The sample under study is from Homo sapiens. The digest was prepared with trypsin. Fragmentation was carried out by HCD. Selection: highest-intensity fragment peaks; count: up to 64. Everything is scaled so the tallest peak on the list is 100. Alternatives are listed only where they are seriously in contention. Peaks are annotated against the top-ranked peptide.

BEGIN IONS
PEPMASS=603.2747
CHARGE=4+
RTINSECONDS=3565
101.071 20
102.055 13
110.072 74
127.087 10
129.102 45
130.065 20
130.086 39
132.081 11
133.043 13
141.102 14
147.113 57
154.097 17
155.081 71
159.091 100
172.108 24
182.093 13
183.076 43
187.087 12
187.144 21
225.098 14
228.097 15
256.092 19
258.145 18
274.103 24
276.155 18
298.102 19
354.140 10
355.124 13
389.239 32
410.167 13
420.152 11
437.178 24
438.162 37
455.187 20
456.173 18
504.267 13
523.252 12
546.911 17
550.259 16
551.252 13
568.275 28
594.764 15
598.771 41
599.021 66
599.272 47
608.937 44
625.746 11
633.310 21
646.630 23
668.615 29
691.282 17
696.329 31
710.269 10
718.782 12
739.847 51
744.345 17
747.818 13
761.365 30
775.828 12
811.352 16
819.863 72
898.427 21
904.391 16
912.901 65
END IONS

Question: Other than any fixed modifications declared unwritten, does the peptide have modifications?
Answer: Yes, namely carbamidomethylation on C8.

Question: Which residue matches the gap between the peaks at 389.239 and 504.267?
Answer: The interval measures 115.028 and matches aspartate (D), residue mass 115.027.

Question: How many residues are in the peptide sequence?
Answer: The peptide is 20 residues long.

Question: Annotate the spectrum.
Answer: y1 +K at 147.113, y2 +E at 276.155, y3 +L at 389.239, y4 +D at 504.267, y5 +E at 633.310, y6 +Q at 761.365, y7 +H at 898.427, y11++ at 696.329, y12++ +S at 739.847, y13++ +C(cam) at 819.863, y13+++ at 546.911, y14++ +W at 912.901, y14+++ at 608.937, y15+++ +I at 646.630, y1-H2O at 129.102, y1-NH3 at 130.086, y2-H2O at 258.145, y6-NH3 at 744.345, y13-NH3++ at 811.352, y14-NH3++ at 904.391, b2-H2O at 182.093, b2-NH3 at 183.076, b3-NH3 at 298.102, b4-H2O at 354.140, b4-NH3 at 355.124, b5-H2O at 455.187, b5-NH3 at 456.173, b6-H2O at 568.275, b12-H2O++ at 691.282, b13-H2O++ at 747.818, a1 at 101.071, a2 at 172.108, precursor-H2O++++ at 598.771, precursor-NH3++++ at 599.021, internal SH at 225.098, internal DGT-H2O at 256.092, internal DGT at 274.103, Imm-E at 102.055, Imm-H at 110.072, Imm-C(cam) at 133.043, Imm-W at 159.091, precursor-NH3++++ isotope at 599.272

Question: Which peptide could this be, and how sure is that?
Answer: {"QADGTIWC(cam)SHENLHQEDLEK": "99%"}